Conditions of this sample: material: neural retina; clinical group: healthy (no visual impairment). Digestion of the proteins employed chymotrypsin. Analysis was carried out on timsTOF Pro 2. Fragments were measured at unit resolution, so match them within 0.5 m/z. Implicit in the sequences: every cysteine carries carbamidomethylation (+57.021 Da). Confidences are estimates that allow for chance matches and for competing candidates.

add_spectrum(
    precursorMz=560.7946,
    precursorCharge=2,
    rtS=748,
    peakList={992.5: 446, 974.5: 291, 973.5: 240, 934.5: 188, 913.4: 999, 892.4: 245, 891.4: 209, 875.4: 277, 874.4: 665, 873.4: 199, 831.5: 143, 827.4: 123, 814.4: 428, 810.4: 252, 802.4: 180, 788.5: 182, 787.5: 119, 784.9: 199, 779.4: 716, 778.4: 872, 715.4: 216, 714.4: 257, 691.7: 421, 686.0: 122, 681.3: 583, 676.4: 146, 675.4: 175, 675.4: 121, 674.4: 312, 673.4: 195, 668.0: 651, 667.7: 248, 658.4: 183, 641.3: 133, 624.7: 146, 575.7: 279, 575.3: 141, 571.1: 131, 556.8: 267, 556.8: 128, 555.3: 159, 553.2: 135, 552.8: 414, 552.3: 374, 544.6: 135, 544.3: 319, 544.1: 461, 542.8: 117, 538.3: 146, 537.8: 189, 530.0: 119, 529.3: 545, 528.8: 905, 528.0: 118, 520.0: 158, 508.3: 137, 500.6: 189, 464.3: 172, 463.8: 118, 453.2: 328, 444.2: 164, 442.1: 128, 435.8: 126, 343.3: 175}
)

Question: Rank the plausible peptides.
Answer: KTLPKM(ox)SGGW - 0.99

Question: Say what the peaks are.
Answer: 681.3 (y6), 778.4 (y7), 891.4 (y8), 992.5 (y9), 343.3 (b3), 802.4 (b7), 873.4 (y8-H2O), 974.5 (y9-H2O)

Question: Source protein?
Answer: Complement component 1 Q subcomponent-binding protein, mitochondrial (C1QBP, Q07021), residues 100 to 109.

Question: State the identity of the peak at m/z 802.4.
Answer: m/z 802.4 represents b7, namely the first 7 residues (KTLPKMS), charge 1+.

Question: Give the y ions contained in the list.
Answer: y6, y7, y8 and y9.